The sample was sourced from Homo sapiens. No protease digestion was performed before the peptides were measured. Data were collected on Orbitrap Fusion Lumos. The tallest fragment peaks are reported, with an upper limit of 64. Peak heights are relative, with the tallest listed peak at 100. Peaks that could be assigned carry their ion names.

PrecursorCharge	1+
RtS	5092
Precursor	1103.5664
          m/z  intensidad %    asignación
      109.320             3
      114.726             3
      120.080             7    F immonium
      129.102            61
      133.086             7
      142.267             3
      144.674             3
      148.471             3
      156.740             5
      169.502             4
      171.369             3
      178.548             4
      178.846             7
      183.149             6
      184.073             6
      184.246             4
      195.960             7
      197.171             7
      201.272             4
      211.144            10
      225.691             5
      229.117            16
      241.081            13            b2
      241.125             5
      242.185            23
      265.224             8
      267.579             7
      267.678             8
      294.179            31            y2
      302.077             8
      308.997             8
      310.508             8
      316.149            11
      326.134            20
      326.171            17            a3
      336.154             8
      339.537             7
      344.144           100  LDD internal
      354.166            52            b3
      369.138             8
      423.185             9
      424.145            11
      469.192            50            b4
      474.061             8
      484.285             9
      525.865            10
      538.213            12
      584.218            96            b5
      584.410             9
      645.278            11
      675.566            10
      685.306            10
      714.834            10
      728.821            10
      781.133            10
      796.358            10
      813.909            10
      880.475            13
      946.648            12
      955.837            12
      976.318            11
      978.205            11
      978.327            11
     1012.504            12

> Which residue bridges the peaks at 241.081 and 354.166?
With a residue mass of 113.084, leucine or isoleucine (L/I) matches the gap of 113.085.

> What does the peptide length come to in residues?
It contains 9 residues.

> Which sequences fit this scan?
(-17.03)-QELDDILKF, probability 0.98